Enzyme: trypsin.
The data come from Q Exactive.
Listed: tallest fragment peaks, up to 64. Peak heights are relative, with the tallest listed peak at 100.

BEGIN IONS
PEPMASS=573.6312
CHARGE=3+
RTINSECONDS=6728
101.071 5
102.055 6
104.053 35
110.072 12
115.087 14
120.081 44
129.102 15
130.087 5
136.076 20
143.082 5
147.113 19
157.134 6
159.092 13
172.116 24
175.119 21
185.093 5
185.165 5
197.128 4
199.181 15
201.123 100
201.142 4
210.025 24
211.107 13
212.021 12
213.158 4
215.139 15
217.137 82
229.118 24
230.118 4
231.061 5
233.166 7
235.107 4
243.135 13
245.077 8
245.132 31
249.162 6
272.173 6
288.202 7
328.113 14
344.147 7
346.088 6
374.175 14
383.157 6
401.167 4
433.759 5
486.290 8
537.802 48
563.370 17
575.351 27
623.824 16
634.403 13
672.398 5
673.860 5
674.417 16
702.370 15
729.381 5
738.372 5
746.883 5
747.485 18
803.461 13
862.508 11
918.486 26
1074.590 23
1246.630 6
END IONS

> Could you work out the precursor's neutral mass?
1717.872 Da, from (m/z − 1.00728) × 3.

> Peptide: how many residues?
It contains 15 residues.

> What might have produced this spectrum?
MLEVGDPDDLAFLRK [99%]

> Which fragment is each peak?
{"102.055": "E immonium", "104.053": "M immonium", "120.081": "F immonium", "129.102": "y_1-H2O", "130.087": "y_1-NH3", "147.113": "y_1", "217.137": "a_2", "245.132": "b_2", "328.113": "internal DPD", "344.147": "internal DDL", "374.175": "b_3", "401.167": "internal EVGD", "537.802": "y_9 2+", "563.370": "y_4", "623.824": "y_11 2+", "634.403": "y_5", "747.485": "y_6", "862.508": "y_7", "1074.590": "y_9", "1246.630": "y_11"}